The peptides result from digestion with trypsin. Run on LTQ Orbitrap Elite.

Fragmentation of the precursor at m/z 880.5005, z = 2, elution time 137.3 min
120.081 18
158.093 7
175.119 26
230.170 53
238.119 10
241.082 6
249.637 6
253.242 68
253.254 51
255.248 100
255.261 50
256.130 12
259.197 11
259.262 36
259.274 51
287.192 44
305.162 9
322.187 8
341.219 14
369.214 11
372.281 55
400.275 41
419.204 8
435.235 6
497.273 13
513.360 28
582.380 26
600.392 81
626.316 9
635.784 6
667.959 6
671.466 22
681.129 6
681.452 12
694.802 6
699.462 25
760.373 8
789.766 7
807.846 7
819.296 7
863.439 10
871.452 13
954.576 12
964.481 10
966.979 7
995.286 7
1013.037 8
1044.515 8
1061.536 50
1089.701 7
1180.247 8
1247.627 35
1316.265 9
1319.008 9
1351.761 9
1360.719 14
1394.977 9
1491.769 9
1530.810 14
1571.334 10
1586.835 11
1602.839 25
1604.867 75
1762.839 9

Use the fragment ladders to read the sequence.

The 2+ precursor ion, m/z 880.5005, has neutral mass 1758.986 Da.

y series, read from the C-terminus, beginning at water plus a proton (19.018):
y1 175.119: +156.101 = R
y2 322.187: +147.068 = F
y 863.439: +541.252 = an unassigned stretch
y 964.481: +101.042 = T
y 1061.536: +97.055 = P
y 1247.627: +186.091 = a gap consistent with W, or S + V
y 1360.719: +113.092 = L/I
How far from the last y ion to MH+? 399.27 = a gap consistent with A + V, or G + L/I, after taking off the terminal +229.16

Beginning at a proton (1.007), read the b ions from the N-terminus:
b1 287.192: +286.185 = G with the terminal +229.16
b2 400.275: +113.083 = L/I
b3 513.360: +113.085 = L/I
b4 600.392: +87.032 = S
b5 699.462: +99.070 = V
b 954.576: +255.114 = an unassigned stretch

b 954.576 plus y 863.439 differs from the neutral mass plus two protons by 57.01 = G
b 954.576 plus y 322.187 differs from the neutral mass plus two protons by 484.24 = an unassigned stretch

The steps fix [TMT6plex]-GLLSVPTG[484.24 Da]FR, where a mass stands for residues that they leave open. L is written for L/I.

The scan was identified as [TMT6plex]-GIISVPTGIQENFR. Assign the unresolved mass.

Gap 484.24 -> IQEN (484.228)
Whole peptide: calculated 1758.983 Da, measured 1758.986.

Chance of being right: 99%
What each peak is: immonium F 120.081, y1-NH3 158.093, y1 175.119, cleaved tag 230.170, internal PTG-H2O 238.119, internal PTG 256.130, a1 259.197, b1 287.192, y2-NH3 305.162, y2 322.187, internal PTGI 369.214, a2 372.281, b2 400.275, y3-NH3 419.204, internal PTGIQ 497.273, b3 513.360, b4-H2O 582.380, b4 600.392, internal PTGIQE 626.316, a5 671.466, b5-H2O 681.452, b5 699.462, y7 863.439, b8 954.576, y8 964.481, y9-NH3 1044.515, y9 1061.536, y11 1247.627, y12 1360.719